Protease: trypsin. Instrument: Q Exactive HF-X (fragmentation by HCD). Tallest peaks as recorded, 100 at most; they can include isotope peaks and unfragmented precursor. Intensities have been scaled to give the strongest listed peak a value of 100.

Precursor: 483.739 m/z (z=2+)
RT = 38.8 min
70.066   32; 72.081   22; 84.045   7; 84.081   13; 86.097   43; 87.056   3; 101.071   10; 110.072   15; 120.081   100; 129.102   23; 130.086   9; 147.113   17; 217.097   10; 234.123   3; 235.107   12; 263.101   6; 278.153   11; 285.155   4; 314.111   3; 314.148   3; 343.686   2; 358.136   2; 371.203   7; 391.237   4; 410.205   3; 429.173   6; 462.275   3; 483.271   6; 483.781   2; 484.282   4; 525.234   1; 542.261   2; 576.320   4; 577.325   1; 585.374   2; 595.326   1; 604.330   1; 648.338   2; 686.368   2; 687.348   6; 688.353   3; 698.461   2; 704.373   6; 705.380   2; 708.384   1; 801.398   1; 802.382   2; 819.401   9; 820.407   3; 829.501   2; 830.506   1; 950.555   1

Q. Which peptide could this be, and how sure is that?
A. FDQNAIMK
Confidence: 99%

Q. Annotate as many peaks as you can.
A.
* 147.11 = y1
* 278.15 = y2
* 391.24 = y3
* 462.28 = y4
* 576.32 = y5
* 704.37 = y6
* 819.40 = y7
* 410.21 = y7²⁺
* 263.10 = b2
* 129.10 = y1-H2O
* 130.09 = y1-NH3
* 687.35 = y6-NH3
* 801.40 = y7-H2O
* 802.38 = y7-NH3
* 235.11 = a2
* 314.15 = internal-QNA
* 358.14 = internal-DQN
* 429.17 = internal-DQNA
* 84.05 = Imm-Q-NH3
* 84.08 = Imm-K-NH3
* 86.10 = Imm-L/I
* 87.06 = Imm-N
* 101.07 = Imm-Q
* 120.08 = Imm-F
* 577.33 = y5 isotope
* 688.35 = y6-NH3 isotope
* 705.38 = y6 isotope
* 820.41 = y7 isotope

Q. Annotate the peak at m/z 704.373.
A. At m/z 704.373 the ion is y6, which denotes the last 6 residues (QNAIMK), charge 1+.

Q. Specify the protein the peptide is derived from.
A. m7GpppN-mRNA hydrolase (Dcp2, Q9CYC6), residues 411 to 418.

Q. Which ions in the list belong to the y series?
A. y1, y2, y3, y4, y5, y6 and y7.